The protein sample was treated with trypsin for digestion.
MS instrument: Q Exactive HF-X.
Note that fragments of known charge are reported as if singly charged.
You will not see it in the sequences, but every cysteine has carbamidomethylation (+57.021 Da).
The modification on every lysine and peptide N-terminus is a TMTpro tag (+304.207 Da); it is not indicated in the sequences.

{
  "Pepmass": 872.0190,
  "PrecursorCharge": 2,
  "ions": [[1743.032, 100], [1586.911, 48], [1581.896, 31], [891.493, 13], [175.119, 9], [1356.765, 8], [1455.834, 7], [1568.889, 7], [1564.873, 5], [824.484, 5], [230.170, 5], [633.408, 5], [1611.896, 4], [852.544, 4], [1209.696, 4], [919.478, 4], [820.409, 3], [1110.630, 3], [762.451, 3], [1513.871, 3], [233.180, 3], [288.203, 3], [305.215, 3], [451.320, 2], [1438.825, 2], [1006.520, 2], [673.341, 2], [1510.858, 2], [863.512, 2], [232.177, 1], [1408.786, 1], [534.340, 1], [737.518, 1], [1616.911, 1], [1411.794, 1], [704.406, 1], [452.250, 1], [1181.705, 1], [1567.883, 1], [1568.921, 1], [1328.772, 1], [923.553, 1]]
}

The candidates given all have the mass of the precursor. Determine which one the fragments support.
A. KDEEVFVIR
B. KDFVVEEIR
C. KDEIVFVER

A, peptide KDEEVFVIR. Matching b and y ions: 14 for A, 8 for B and 7 for C.

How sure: 99%
Fragment assignments: 1743.032: prec; 891.493: y(7); 175.119: y(1); 1356.765: b(6); 1455.834: b(7); 633.408: y(5); 852.544: b(2); 1209.696: b(5); 1110.630: b(4); 762.451: y(6); 288.203: y(2); 305.215: tag ion; 1006.520: y(8); 863.512: prec-17^2; 534.340: y(4); 737.518: b(1); 1181.705: a(5); 1568.921: b(8); 1328.772: a(6)